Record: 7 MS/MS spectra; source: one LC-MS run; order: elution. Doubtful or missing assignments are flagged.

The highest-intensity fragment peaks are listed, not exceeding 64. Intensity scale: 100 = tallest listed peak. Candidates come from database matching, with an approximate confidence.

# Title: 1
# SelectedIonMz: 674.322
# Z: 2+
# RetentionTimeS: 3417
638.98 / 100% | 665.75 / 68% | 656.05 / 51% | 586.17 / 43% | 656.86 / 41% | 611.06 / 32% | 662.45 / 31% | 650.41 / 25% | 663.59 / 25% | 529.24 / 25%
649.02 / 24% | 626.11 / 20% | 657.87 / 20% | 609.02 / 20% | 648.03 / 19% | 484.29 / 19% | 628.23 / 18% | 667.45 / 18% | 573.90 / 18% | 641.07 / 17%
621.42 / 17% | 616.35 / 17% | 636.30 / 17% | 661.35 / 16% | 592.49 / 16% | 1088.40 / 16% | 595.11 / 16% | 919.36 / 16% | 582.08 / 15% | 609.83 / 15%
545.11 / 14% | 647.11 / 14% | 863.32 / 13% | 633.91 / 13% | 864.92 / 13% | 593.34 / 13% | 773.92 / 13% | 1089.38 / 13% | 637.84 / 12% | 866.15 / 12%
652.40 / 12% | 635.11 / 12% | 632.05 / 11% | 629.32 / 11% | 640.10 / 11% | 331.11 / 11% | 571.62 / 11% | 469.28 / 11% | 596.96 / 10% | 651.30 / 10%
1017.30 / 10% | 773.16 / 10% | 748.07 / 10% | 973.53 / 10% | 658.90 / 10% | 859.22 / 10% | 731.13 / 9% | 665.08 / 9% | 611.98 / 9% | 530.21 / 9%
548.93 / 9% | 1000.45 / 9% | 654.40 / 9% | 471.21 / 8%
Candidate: [+57.0215]-SDDNSNLDVLAK
ID confidence: speculative
Ion assignments: 665.75 parent-H2O++, 1088.40 y10, 1089.38 y10 M+1, 331.11 y3, 1017.30 b9, 973.53 y9, 1000.45 b9-NH3, 471.21 b4-H2O

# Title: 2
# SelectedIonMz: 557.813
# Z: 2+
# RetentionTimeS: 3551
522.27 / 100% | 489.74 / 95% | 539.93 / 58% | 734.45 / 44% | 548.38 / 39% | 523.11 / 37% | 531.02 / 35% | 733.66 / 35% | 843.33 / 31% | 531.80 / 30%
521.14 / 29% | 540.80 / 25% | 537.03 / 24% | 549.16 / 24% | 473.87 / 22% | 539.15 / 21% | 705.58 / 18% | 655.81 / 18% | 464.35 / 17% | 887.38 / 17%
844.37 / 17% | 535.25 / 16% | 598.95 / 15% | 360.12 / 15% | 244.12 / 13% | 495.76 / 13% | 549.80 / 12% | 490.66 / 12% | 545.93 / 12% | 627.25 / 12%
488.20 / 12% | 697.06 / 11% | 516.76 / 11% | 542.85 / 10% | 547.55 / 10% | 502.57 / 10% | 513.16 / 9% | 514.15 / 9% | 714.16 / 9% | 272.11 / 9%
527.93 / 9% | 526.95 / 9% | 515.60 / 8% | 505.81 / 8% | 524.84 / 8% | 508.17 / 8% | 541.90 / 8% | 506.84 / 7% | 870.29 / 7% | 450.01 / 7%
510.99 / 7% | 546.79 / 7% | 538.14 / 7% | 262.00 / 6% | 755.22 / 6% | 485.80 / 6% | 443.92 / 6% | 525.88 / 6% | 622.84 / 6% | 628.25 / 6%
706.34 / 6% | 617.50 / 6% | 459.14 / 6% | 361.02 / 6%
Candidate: [+57.0215]-TIELLQGQR
ID confidence: speculative
Ion assignments: 548.38 parent-H2O++, 843.33 y7, 844.37 y7 M+1, 360.12 y3, 244.12 a2, 627.25 b5, 488.20 y4, 272.11 b2, 628.25 b5 M+1

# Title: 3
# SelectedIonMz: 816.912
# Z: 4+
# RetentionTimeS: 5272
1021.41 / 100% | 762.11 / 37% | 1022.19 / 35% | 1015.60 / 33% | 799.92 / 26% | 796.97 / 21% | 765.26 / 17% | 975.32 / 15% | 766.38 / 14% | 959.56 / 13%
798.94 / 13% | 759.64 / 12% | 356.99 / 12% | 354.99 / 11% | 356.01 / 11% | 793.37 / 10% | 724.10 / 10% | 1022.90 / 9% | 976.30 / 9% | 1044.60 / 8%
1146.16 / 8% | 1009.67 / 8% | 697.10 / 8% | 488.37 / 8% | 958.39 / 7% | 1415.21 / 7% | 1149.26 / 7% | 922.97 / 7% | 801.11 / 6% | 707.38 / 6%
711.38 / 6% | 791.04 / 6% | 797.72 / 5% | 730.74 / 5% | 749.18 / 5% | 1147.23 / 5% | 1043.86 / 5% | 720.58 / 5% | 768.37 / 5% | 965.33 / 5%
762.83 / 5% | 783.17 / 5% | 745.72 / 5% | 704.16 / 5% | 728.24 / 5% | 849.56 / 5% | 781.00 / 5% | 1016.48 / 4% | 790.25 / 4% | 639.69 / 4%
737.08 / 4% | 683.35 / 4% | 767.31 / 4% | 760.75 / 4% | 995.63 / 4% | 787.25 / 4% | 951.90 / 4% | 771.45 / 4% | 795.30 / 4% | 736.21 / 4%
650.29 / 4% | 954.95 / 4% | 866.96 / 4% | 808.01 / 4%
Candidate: unassigned

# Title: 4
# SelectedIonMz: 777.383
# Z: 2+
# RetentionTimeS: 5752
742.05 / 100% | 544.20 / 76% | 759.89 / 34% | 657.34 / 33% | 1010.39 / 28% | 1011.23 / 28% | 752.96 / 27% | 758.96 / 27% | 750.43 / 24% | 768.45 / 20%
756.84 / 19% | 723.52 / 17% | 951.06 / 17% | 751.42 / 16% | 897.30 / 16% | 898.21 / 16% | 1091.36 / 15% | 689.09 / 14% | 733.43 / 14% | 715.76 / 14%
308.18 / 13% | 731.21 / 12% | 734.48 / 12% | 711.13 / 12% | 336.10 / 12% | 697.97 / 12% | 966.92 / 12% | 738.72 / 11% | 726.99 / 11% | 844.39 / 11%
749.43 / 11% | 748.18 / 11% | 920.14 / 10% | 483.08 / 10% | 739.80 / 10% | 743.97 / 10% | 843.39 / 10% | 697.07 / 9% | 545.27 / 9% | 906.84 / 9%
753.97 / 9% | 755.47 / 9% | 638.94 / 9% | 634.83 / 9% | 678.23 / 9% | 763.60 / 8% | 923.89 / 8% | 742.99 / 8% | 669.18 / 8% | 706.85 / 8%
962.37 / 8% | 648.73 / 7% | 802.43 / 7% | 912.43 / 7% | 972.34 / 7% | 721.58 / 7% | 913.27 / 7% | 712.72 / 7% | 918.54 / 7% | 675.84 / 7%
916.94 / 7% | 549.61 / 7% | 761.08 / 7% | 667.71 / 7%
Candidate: [+57.0215]-DYFVEWIPSNVK
ID confidence: fair
Ion assignments: 544.20 y5, 657.34 y6, 1010.39 b7, 768.45 parent-H2O++, 897.30 b6, 711.13 b5, 336.10 b2, 483.08 b3, 843.39 y7, 545.27 y5 M+1, 972.34 y8

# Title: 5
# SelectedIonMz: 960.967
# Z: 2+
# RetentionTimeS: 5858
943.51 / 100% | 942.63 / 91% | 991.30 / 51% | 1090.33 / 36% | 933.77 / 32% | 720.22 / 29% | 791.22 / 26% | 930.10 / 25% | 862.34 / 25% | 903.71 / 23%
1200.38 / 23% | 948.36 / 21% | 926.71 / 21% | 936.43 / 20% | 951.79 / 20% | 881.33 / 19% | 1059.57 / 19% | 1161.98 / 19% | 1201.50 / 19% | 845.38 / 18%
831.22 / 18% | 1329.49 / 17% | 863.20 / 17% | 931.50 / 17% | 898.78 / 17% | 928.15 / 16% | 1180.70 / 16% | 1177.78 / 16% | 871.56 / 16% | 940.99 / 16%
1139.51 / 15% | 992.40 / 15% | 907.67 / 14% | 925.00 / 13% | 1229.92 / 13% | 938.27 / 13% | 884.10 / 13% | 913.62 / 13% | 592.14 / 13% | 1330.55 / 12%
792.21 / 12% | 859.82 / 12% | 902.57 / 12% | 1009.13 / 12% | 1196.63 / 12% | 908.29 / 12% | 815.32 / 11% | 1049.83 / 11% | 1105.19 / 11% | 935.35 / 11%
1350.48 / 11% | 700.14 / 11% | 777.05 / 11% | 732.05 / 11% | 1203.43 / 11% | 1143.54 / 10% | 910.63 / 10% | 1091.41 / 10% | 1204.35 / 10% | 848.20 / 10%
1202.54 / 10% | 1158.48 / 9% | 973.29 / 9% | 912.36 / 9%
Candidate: EAGALEFLVEAAQDSTNR
ID confidence: good
Ion assignments: 991.30 y9, 1090.33 y10, 720.22 y6, 791.22 y7, 862.34 y8, 951.79 parent-H2O++, 831.22 b8, 1329.49 b13, 863.20 y8 M+1, 992.40 y9 M+1, 592.14 y5, 1330.55 b13 M+1, 792.21 y7 M+1, 1350.48 y12, 700.14 b7-H2O, 1203.43 y11, 1091.41 y10 M+1, 1204.35 y11 M+1, 973.29 y9-H2O, 912.36 b9-H2O

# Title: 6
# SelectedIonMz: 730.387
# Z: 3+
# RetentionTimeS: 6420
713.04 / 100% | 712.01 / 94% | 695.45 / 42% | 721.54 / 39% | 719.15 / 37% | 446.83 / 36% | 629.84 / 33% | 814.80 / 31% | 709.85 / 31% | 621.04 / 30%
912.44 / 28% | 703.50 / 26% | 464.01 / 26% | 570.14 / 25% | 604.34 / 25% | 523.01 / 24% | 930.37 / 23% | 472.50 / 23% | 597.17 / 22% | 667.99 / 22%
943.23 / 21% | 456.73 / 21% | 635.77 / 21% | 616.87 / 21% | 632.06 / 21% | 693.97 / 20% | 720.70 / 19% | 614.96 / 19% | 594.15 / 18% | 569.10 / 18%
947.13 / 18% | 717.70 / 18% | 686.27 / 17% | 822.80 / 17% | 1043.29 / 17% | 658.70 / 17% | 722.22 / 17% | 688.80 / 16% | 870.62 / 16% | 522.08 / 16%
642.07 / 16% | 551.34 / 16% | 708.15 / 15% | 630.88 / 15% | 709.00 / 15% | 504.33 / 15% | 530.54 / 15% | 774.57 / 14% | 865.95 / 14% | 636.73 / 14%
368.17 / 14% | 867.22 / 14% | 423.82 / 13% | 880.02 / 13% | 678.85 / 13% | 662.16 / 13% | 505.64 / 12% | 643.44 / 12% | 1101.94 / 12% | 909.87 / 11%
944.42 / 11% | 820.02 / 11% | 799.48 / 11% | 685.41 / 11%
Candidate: VFGLELASIISDPTQIDDVR with an M+1 precursor
ID confidence: tentative
Ion assignments: 629.84 y11++, 930.37 b9, 943.23 y8, 686.27 y12++, 1043.29 b10, 722.22 b14++, 522.08 b10++, 944.42 y8 M+1

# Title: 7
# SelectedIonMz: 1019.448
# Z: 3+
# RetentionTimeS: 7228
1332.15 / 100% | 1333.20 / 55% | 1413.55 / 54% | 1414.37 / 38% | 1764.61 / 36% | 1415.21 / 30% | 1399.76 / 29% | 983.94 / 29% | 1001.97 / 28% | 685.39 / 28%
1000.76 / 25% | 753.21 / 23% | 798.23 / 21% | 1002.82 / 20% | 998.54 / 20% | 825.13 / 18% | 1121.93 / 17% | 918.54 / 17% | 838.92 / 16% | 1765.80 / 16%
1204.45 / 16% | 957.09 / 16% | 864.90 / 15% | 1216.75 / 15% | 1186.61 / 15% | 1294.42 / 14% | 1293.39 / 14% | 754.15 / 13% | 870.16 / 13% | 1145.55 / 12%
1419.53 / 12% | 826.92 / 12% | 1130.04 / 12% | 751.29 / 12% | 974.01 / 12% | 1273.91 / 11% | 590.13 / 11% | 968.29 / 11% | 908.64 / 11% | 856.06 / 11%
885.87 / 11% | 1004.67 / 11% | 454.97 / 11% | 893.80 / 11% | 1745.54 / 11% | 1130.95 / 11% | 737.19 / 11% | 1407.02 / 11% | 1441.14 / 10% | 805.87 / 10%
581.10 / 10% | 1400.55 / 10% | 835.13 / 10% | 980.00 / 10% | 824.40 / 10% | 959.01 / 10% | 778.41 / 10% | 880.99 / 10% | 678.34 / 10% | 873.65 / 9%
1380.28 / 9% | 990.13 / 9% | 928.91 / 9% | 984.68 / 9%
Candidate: EYLLAC[+57.0215]DFYEDQESPVADLLQYYPD
ID confidence: good
Ion assignments: 1332.15 b22++, 1413.55 b23++, 685.39 y5, 798.23 y6, 838.92 b13++, 1186.61 b20++, 1293.39 y11, 1419.53 b11, 1130.04 b19++, 590.13 b5

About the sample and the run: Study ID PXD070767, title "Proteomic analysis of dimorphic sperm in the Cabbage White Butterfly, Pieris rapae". The specimen is from Pieris rapae rapae. The study characterizes the sperm proteome of the Cabbage White butterfly, comparing fertilizing eupyrene sperm with anucleate apyrene sperm. Sperm morphs were separated by panning from wild-caught adult males, pooled three males per biological replicate (six per morph), and analyzed label-free with technical replicates. Conditions of this sample: health: wild-caught adult male. Digestion of the proteins employed trypsin. The mass spectrometer used was Orbitrap Fusion Lumos, with CID as the fragmentation method. The fragment scans are low resolution (about ±0.5 m/z).